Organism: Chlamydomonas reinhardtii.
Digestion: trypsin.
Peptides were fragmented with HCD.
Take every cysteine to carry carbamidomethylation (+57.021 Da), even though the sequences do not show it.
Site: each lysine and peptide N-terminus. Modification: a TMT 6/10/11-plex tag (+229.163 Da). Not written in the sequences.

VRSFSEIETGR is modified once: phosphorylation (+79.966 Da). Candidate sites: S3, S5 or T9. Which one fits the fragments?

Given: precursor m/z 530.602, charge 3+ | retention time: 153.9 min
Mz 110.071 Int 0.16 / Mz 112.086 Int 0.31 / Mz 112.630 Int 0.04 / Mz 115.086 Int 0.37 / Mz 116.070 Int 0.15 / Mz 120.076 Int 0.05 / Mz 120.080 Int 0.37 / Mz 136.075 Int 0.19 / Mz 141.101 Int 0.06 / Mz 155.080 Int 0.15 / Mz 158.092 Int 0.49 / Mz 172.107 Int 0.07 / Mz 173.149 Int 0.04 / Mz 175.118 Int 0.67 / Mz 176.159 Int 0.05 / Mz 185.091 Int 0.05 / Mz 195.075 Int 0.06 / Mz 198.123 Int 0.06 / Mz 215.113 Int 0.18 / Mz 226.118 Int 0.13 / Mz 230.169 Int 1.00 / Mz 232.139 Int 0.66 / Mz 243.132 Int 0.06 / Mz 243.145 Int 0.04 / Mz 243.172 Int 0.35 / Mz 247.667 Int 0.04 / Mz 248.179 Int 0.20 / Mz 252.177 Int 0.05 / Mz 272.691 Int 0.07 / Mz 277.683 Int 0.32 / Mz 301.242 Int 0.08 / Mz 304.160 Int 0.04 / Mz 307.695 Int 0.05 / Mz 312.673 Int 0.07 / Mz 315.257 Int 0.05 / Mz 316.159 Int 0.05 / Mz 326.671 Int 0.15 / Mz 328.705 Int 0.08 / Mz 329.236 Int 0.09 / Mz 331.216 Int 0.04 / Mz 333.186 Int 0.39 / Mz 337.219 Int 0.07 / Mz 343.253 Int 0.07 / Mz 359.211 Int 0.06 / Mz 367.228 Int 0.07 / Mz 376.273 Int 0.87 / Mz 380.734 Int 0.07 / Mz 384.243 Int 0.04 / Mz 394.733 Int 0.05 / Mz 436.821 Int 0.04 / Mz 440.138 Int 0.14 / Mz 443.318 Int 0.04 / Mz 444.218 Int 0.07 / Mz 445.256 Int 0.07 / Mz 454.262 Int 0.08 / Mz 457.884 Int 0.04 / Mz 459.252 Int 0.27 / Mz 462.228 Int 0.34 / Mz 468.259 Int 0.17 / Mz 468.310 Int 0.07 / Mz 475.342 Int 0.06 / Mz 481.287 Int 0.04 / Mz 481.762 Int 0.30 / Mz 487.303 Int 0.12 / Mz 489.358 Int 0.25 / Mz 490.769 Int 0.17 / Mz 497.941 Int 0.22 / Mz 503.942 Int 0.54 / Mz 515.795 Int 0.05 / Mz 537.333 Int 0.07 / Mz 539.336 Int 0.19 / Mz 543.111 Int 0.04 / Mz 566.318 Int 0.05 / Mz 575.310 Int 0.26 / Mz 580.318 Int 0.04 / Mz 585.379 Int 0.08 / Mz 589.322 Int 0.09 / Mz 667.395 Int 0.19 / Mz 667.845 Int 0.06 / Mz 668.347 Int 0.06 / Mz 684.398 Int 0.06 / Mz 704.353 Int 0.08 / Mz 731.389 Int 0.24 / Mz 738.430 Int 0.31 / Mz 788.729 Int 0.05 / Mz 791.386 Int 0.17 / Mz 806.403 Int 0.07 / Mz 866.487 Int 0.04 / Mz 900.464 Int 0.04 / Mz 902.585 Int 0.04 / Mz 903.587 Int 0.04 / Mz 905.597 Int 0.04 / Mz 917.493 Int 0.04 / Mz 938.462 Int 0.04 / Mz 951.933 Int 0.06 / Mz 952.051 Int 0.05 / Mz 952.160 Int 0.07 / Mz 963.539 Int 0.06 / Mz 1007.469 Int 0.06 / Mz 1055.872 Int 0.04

With the modification at S3, the peptide reads VRS(+79.97)FSEIETGR. The fragment evidence, b3^2+ at 326.671, y7 at 791.386 and y8 at 938.462, agrees with S3 but not with S5. S3 accounts for y3 at 333.186, y4 at 462.228 and y5 at 575.310, which T9 cannot do.

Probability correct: 99%
Interpreted peaks: 112.086 -> imm(R-17); 120.080 -> imm(F); 158.092 -> y1-17; 175.118 -> y1; 215.113 -> y2-17; 230.169 -> whole tag; 232.139 -> y2; 243.172 -> b2^2+; 277.683 -> b3-98^2+; 301.242 -> a1; 316.159 -> y3-17; 326.671 -> b3^2+; 329.236 -> b1; 333.186 -> y3; 394.733 -> b5-98^2+; 444.218 -> y4-18; 459.252 -> b6-98^2+; 462.228 -> y4; 468.310 -> b2-17; 497.941 -> p-98^3+; 515.795 -> b7-98^2+; 575.310 -> y5; 580.318 -> b8-98^2+; 704.353 -> y6; 791.386 -> y7; 917.493 -> b6-98; 938.462 -> y8; 1007.469 -> y9-98